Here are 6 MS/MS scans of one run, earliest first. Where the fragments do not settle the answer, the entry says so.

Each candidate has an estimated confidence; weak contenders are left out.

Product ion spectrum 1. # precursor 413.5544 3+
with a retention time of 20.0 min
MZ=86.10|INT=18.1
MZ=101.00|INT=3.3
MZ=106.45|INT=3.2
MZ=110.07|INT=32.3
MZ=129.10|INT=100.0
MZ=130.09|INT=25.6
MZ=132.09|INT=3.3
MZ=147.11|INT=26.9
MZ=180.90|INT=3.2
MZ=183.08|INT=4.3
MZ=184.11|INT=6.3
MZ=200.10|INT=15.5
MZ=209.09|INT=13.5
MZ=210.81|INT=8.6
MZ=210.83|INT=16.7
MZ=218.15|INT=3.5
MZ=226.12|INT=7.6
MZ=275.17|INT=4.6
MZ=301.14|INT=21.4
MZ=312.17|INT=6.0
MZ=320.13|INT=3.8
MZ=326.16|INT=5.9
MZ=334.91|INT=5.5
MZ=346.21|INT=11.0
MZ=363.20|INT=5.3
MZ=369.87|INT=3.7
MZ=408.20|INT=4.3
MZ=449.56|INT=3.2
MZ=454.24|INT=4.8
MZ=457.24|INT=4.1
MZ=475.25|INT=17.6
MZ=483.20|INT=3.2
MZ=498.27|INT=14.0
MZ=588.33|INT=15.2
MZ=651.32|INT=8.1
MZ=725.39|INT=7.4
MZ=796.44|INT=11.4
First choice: not identified
Neutral mass: 1237.641 Da

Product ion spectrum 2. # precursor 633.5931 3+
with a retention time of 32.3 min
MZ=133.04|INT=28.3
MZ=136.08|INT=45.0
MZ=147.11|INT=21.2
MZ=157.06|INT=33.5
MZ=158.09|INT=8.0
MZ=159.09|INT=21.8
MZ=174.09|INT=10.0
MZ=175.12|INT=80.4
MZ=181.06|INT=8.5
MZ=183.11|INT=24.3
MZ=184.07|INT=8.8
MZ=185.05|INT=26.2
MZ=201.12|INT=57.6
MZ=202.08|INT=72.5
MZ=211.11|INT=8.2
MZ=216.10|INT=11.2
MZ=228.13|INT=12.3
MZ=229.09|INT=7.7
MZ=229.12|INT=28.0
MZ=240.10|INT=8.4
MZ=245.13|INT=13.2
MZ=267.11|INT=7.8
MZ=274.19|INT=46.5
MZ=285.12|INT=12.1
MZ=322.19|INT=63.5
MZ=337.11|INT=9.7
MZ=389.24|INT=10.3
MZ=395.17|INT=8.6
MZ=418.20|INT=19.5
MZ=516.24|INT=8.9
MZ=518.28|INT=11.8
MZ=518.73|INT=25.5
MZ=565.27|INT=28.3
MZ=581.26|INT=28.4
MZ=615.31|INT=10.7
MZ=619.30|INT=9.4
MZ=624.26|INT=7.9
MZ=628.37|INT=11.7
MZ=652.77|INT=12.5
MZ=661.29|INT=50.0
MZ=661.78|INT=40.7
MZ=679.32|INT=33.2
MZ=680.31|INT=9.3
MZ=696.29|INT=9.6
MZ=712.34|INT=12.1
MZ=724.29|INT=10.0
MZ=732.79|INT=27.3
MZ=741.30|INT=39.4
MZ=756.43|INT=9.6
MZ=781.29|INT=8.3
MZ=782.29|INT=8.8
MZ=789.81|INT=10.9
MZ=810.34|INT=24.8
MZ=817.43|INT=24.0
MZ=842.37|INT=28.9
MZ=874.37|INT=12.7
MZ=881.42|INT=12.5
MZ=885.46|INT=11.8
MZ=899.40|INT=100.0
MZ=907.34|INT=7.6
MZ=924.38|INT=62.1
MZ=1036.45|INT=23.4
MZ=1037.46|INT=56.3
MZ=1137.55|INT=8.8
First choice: SNTNC[+57.0215]GGGNHGYNNEFR isolated at M+1 (0.99)
PTMs: carbamidomethylation on C5
Neutral mass: 1897.757 Da (M+1 peak)
Fragment annotation:
MZ=133.04|INT=28.3 "imm C(cam)"
MZ=136.08|INT=45.0 "imm Y"
MZ=147.11|INT=21.2 "unassigned"
MZ=157.06|INT=33.5 "unassigned"
MZ=158.09|INT=8.0 "y1-NH3+"
MZ=159.09|INT=21.8 "unassigned"
MZ=174.09|INT=10.0 "a2+"
MZ=175.12|INT=80.4 "y1+"
MZ=181.06|INT=8.5 "unassigned"
MZ=183.11|INT=24.3 "unassigned"
MZ=184.07|INT=8.8 "b2-H2O+"
MZ=185.05|INT=26.2 "b2-NH3+"
MZ=201.12|INT=57.6 "unassigned"
MZ=202.08|INT=72.5 "b2+"
MZ=211.11|INT=8.2 "unassigned"
MZ=216.10|INT=11.2 "int NT"
MZ=228.13|INT=12.3 "unassigned"
MZ=229.09|INT=7.7 "int NN"
MZ=229.12|INT=28.0 "unassigned"
MZ=240.10|INT=8.4 "unassigned"
MZ=245.13|INT=13.2 "unassigned"
MZ=267.11|INT=7.8 "unassigned"
MZ=274.19|INT=46.5 "unassigned"
MZ=285.12|INT=12.1 "b3-H2O+"
MZ=322.19|INT=63.5 "y2+"
MZ=337.11|INT=9.7 "unassigned"
MZ=389.24|INT=10.3 "unassigned"
MZ=395.17|INT=8.6 "unassigned"
MZ=418.20|INT=19.5 "unassigned"
MZ=516.24|INT=8.9 "unassigned"
MZ=518.28|INT=11.8 "unassigned"
MZ=518.73|INT=25.5 "y8++"
MZ=565.27|INT=28.3 "y4+"
MZ=581.26|INT=28.4 "unassigned"
MZ=615.31|INT=10.7 "unassigned"
MZ=619.30|INT=9.4 "unassigned"
MZ=624.26|INT=7.9 "y11-NH3++"
MZ=628.37|INT=11.7 "unassigned"
MZ=652.77|INT=12.5 "y12-NH3++"
MZ=661.29|INT=50.0 "y12++"
MZ=661.78|INT=40.7 "unassigned"
MZ=679.32|INT=33.2 "y5+"
MZ=680.31|INT=9.3 "unassigned"
MZ=696.29|INT=9.6 "unassigned"
MZ=712.34|INT=12.1 "unassigned"
MZ=724.29|INT=10.0 "b14++"
MZ=732.79|INT=27.3 "y13-NH3++"
MZ=741.30|INT=39.4 "y13++"
MZ=756.43|INT=9.6 "unassigned"
MZ=781.29|INT=8.3 "unassigned"
MZ=782.29|INT=8.8 "unassigned"
MZ=789.81|INT=10.9 "y14-NH3++"
MZ=810.34|INT=24.8 "unassigned"
MZ=817.43|INT=24.0 "unassigned"
MZ=842.37|INT=28.9 "y6+"
MZ=874.37|INT=12.7 "unassigned"
MZ=881.42|INT=12.5 "unassigned"
MZ=885.46|INT=11.8 "unassigned"
MZ=899.40|INT=100.0 "y7+"
MZ=907.34|INT=7.6 "unassigned"
MZ=924.38|INT=62.1 "unassigned"
MZ=1036.45|INT=23.4 "y8+"
MZ=1037.46|INT=56.3 "y8+ isotope"
MZ=1137.55|INT=8.8 "unassigned"

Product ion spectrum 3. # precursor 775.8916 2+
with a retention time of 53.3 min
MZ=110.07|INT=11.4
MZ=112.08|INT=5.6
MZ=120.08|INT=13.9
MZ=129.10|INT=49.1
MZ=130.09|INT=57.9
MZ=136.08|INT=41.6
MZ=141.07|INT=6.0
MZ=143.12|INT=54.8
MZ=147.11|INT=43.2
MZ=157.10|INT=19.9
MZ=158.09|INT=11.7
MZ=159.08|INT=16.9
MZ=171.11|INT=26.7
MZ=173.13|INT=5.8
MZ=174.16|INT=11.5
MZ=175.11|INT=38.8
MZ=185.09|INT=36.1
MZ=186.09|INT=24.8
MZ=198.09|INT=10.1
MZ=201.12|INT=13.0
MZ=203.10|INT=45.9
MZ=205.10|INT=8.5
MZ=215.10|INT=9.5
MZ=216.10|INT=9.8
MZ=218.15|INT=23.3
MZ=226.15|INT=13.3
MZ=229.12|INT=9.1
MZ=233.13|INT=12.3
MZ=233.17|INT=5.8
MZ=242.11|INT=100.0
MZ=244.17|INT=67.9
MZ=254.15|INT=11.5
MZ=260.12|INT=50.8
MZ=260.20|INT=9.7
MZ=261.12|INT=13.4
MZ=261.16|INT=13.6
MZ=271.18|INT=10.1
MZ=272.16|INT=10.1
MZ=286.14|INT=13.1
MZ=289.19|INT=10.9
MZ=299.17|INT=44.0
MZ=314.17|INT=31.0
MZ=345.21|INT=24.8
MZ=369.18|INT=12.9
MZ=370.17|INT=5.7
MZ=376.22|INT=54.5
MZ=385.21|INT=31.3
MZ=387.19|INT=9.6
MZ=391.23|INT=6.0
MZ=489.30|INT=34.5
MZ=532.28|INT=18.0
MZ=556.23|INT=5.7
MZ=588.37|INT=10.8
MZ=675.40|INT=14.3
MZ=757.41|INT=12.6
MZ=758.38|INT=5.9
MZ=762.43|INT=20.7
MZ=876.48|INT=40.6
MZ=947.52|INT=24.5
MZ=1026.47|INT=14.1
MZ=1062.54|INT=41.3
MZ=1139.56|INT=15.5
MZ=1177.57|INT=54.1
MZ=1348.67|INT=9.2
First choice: TTGIDDANSSVISAAK isolated at M+1 (0.99)
PTMs: none
Neutral mass: 1549.769 Da (M+1 peak)
Fragment annotation:
MZ=110.07|INT=11.4 "unassigned"
MZ=112.08|INT=5.6 "unassigned"
MZ=120.08|INT=13.9 "unassigned"
MZ=129.10|INT=49.1 "y1-H2O+"
MZ=130.09|INT=57.9 "y1-NH3+"
MZ=136.08|INT=41.6 "unassigned"
MZ=141.07|INT=6.0 "int TG-H2O"
MZ=143.12|INT=54.8 "int GI-CO"
MZ=147.11|INT=43.2 "y1+"
MZ=157.10|INT=19.9 "unassigned"
MZ=158.09|INT=11.7 "int AN-CO"
MZ=159.08|INT=16.9 "int TG"
MZ=171.11|INT=26.7 "int GI"
MZ=173.13|INT=5.8 "unassigned"
MZ=174.16|INT=11.5 "unassigned"
MZ=175.11|INT=38.8 "a2+"
MZ=185.09|INT=36.1 "b2-H2O+"
MZ=186.09|INT=24.8 "int AN"
MZ=198.09|INT=10.1 "unassigned"
MZ=201.12|INT=13.0 "y2-NH3+"
MZ=203.10|INT=45.9 "b2+"
MZ=205.10|INT=8.5 "unassigned"
MZ=215.10|INT=9.5 "unassigned"
MZ=216.10|INT=9.8 "unassigned"
MZ=218.15|INT=23.3 "y2+"
MZ=226.15|INT=13.3 "unassigned"
MZ=229.12|INT=9.1 "int ID"
MZ=233.13|INT=12.3 "unassigned"
MZ=233.17|INT=5.8 "unassigned"
MZ=242.11|INT=100.0 "b3-H2O+"
MZ=244.17|INT=67.9 "unassigned"
MZ=254.15|INT=11.5 "unassigned"
MZ=260.12|INT=50.8 "b3+"
MZ=260.20|INT=9.7 "unassigned"
MZ=261.12|INT=13.4 "unassigned"
MZ=261.16|INT=13.6 "unassigned"
MZ=271.18|INT=10.1 "y3-H2O+"
MZ=272.16|INT=10.1 "y3-NH3+"
MZ=286.14|INT=13.1 "int GID"
MZ=289.19|INT=10.9 "y3+"
MZ=299.17|INT=44.0 "unassigned"
MZ=314.17|INT=31.0 "unassigned"
MZ=345.21|INT=24.8 "unassigned"
MZ=369.18|INT=12.9 "unassigned"
MZ=370.17|INT=5.7 "unassigned"
MZ=376.22|INT=54.5 "y4+"
MZ=385.21|INT=31.3 "unassigned"
MZ=387.19|INT=9.6 "int TGID"
MZ=391.23|INT=6.0 "unassigned"
MZ=489.30|INT=34.5 "y5+"
MZ=532.28|INT=18.0 "unassigned"
MZ=556.23|INT=5.7 "unassigned"
MZ=588.37|INT=10.8 "y6+"
MZ=675.40|INT=14.3 "y7+"
MZ=757.41|INT=12.6 "unassigned"
MZ=758.38|INT=5.9 "unassigned"
MZ=762.43|INT=20.7 "y8+"
MZ=876.48|INT=40.6 "y9+"
MZ=947.52|INT=24.5 "y10+"
MZ=1026.47|INT=14.1 "unassigned"
MZ=1062.54|INT=41.3 "y11+"
MZ=1139.56|INT=15.5 "unassigned"
MZ=1177.57|INT=54.1 "y12+"
MZ=1348.67|INT=9.2 "unassigned"

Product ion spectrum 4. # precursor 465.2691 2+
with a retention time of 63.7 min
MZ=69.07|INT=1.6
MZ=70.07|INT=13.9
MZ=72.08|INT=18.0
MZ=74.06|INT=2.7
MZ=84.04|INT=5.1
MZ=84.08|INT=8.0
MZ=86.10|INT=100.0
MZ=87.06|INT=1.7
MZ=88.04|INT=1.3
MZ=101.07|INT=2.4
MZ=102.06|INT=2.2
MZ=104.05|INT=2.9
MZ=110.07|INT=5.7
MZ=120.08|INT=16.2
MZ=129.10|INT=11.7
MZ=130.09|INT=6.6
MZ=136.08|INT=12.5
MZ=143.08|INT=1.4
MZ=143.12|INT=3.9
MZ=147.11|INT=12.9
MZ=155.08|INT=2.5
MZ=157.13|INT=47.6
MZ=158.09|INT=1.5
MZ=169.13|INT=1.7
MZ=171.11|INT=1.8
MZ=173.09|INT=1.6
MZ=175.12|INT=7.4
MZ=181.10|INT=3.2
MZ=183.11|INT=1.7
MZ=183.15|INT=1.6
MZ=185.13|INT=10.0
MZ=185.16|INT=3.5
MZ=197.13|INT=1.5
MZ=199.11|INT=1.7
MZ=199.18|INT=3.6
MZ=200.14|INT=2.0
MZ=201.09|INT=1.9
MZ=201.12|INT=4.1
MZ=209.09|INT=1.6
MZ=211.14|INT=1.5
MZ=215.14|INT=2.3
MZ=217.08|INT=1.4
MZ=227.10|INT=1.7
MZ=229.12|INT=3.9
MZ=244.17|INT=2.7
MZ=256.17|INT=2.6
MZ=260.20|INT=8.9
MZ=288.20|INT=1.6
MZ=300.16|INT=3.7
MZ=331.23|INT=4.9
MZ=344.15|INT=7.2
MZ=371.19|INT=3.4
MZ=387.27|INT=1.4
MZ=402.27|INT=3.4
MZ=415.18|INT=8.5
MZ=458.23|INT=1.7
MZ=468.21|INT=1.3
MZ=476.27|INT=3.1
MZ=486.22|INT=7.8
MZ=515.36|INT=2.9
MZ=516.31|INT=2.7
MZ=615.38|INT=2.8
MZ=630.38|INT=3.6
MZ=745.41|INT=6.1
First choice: ALN[+0.9840]DLAAIK (0.99)
PTMs: deamidation on N3
Precursor mass error: +0.8 ppm
Neutral mass: 928.524 Da
Fragment annotation:
MZ=69.07|INT=1.6 "unassigned"
MZ=70.07|INT=13.9 "unassigned"
MZ=72.08|INT=18.0 "unassigned"
MZ=74.06|INT=2.7 "unassigned"
MZ=84.04|INT=5.1 "unassigned"
MZ=84.08|INT=8.0 "imm K-NH3"
MZ=86.10|INT=100.0 "imm L/I"
MZ=87.06|INT=1.7 "unassigned"
MZ=88.04|INT=1.3 "imm D"
MZ=101.07|INT=2.4 "unassigned"
MZ=102.06|INT=2.2 "unassigned"
MZ=104.05|INT=2.9 "unassigned"
MZ=110.07|INT=5.7 "unassigned"
MZ=120.08|INT=16.2 "unassigned"
MZ=129.10|INT=11.7 "y1-H2O+"
MZ=130.09|INT=6.6 "y1-NH3+"
MZ=136.08|INT=12.5 "unassigned"
MZ=143.08|INT=1.4 "int AA"
MZ=143.12|INT=3.9 "unassigned"
MZ=147.11|INT=12.9 "y1+"
MZ=155.08|INT=2.5 "unassigned"
MZ=157.13|INT=47.6 "a2+"
MZ=158.09|INT=1.5 "unassigned"
MZ=169.13|INT=1.7 "unassigned"
MZ=171.11|INT=1.8 "unassigned"
MZ=173.09|INT=1.6 "unassigned"
MZ=175.12|INT=7.4 "unassigned"
MZ=181.10|INT=3.2 "unassigned"
MZ=183.11|INT=1.7 "unassigned"
MZ=183.15|INT=1.6 "unassigned"
MZ=185.13|INT=10.0 "b2+"
MZ=185.16|INT=3.5 "unassigned"
MZ=197.13|INT=1.5 "unassigned"
MZ=199.11|INT=1.7 "unassigned"
MZ=199.18|INT=3.6 "unassigned"
MZ=200.14|INT=2.0 "unassigned"
MZ=201.09|INT=1.9 "unassigned"
MZ=201.12|INT=4.1 "int LN[+0.9840]-CO"
MZ=209.09|INT=1.6 "unassigned"
MZ=211.14|INT=1.5 "unassigned"
MZ=215.14|INT=2.3 "unassigned"
MZ=217.08|INT=1.4 "unassigned"
MZ=227.10|INT=1.7 "unassigned"
MZ=229.12|INT=3.9 "int LN[+0.9840]"
MZ=244.17|INT=2.7 "unassigned"
MZ=256.17|INT=2.6 "int LAA"
MZ=260.20|INT=8.9 "y2+"
MZ=288.20|INT=1.6 "unassigned"
MZ=300.16|INT=3.7 "b3+"
MZ=331.23|INT=4.9 "y3+"
MZ=344.15|INT=7.2 "int LN[+0.9840]D"
MZ=371.19|INT=3.4 "unassigned"
MZ=387.27|INT=1.4 "unassigned"
MZ=402.27|INT=3.4 "y4+"
MZ=415.18|INT=8.5 "b4+"
MZ=458.23|INT=1.7 "unassigned"
MZ=468.21|INT=1.3 "unassigned"
MZ=476.27|INT=3.1 "unassigned"
MZ=486.22|INT=7.8 "unassigned"
MZ=515.36|INT=2.9 "y5+"
MZ=516.31|INT=2.7 "unassigned"
MZ=615.38|INT=2.8 "unassigned"
MZ=630.38|INT=3.6 "y6+"
MZ=745.41|INT=6.1 "y7+"

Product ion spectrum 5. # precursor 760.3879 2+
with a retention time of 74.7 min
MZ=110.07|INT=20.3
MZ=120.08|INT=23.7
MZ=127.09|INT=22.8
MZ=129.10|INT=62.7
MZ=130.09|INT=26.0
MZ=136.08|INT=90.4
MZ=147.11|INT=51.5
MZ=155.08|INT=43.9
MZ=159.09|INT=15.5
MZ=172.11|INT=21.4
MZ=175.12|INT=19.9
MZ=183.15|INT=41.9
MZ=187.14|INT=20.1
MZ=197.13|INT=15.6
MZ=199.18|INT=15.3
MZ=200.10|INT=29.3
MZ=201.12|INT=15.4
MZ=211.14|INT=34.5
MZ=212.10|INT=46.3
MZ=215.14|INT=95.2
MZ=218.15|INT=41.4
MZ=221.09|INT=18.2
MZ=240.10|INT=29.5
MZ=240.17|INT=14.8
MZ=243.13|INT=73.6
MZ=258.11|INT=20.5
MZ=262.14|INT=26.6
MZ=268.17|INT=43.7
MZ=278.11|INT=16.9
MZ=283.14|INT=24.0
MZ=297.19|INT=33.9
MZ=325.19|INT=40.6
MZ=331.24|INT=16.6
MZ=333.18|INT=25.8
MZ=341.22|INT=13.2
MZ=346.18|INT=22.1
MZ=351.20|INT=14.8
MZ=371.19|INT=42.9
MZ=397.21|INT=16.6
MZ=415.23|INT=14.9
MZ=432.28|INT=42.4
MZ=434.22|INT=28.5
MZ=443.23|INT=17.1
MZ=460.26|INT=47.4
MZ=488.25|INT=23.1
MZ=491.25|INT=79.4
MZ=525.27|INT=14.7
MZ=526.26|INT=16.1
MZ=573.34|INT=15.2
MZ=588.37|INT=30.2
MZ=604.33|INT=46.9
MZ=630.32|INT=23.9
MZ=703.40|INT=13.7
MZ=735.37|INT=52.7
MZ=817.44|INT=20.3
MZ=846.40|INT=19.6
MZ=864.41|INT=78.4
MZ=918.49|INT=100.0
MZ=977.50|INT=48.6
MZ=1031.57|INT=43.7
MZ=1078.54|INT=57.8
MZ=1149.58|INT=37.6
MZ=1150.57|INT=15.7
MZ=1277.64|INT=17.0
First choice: no reliable match
Neutral mass: 1518.761 Da

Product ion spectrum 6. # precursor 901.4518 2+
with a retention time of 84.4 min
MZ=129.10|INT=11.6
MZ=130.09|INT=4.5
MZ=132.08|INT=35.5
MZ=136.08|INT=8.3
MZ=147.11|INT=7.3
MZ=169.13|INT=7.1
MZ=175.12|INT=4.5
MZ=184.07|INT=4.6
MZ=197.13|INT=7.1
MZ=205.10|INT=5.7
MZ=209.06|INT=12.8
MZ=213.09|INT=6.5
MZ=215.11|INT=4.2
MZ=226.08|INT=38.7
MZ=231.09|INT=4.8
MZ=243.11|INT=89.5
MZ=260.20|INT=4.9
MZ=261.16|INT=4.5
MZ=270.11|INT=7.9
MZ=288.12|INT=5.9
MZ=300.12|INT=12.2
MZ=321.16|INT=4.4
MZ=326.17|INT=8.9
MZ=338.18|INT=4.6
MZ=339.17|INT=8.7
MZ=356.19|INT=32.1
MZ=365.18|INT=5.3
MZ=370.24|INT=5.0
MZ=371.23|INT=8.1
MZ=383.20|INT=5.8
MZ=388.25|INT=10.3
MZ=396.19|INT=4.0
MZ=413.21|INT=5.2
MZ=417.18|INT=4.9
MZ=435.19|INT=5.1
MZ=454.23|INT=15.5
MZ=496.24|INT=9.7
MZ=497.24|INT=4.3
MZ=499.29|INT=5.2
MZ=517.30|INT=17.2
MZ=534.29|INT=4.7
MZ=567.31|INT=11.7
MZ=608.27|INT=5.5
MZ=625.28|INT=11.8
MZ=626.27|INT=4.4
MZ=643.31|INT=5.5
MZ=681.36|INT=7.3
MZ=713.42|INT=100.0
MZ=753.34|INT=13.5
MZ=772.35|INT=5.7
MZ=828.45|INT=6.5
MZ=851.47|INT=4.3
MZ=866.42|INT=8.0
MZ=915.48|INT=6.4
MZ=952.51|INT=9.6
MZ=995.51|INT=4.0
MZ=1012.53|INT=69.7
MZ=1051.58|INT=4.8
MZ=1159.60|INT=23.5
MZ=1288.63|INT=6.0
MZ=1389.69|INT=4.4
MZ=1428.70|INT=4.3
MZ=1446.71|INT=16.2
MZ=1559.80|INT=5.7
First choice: no reliable match
Neutral mass: 1800.889 Da

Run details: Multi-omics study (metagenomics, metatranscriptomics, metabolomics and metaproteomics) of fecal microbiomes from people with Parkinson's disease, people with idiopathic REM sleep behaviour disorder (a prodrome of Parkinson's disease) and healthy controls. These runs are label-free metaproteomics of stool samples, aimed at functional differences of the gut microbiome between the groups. Conditions of this sample: organism: human gut metagenome; material: feces. Peptides were generated by digestion with trypsin. Spectra were acquired on Q Exactive HF.